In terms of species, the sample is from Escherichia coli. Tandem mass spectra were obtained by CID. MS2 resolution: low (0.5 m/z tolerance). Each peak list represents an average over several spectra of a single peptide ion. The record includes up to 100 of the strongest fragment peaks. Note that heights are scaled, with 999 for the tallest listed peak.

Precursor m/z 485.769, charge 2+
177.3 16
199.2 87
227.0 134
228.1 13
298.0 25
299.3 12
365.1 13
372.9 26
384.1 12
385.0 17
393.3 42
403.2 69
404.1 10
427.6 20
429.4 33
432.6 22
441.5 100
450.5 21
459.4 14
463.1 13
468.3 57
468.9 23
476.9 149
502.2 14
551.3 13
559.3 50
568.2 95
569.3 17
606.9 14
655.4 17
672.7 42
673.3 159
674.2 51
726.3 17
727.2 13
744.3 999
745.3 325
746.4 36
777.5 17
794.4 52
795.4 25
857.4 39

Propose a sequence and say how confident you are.
  LLANRPESA (0.99)

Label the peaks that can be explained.
199.2 is a2 | 227.0 is b2 | 298.0 is b3 | 372.9 is y7^2 | 403.2 is y4 | 404.1 is y4 iso1 | 429.4 is y8^2 | 441.5 is b8^2 | 476.9 is precursor-H2O^2 | 559.3 is y5 | 568.2 is b5 | 569.3 is b5 iso1 | 673.3 is y6 | 674.2 is y6 iso1 | 744.3 is y7 | 745.3 is y7 iso1 | 794.4 is b7 | 795.4 is b7 iso1 | 857.4 is y8